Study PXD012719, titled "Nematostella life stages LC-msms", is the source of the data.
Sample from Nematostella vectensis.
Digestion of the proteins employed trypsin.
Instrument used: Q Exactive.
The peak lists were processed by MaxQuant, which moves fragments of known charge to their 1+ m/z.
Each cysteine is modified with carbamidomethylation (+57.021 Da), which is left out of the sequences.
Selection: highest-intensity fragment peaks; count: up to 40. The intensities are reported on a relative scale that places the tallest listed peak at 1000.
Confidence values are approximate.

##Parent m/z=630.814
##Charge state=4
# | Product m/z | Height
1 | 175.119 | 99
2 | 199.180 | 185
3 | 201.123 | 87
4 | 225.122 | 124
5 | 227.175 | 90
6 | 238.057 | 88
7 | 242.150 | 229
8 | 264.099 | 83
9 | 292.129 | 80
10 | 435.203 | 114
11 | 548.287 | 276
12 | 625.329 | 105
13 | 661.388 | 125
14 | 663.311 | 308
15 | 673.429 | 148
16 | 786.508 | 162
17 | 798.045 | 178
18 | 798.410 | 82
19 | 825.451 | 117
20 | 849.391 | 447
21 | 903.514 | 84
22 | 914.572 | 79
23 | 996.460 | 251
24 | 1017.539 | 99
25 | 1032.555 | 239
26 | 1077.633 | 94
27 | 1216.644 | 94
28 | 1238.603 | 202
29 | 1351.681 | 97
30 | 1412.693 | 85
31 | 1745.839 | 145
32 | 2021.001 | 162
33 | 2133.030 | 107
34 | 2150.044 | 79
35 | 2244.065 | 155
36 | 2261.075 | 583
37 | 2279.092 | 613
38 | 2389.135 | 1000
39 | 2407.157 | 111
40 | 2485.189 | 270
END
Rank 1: LQEEFKEQHLNKFWDIMER
Estimated probability: 0.99
Not ruled out: none found
Mods: none; Monoisotopic mass: 2519.2267 Da; Protein match: glutathione transferase (NEMVEDRAFT_v1g236609, A7RT47); Location: 119-137; Measured neutral mass: 2519.227 Da
Fragment annotation: y1 at 175.119 | y3 at 435.203 | y4 at 548.287 | y5 at 663.311 | y6 at 849.391 | y7 at 996.460 | y9 at 1238.603 | y10 at 1351.681 | y13 at 1745.839 | y15 at 2021.001 | y16 at 2150.044 | y17 at 2279.092 | y18 at 2407.157 | b2 at 242.150 | y16-NH3 at 2133.030 | y17-H2O at 2261.075 | y18-H2O at 2389.135 | b2-NH3 at 225.122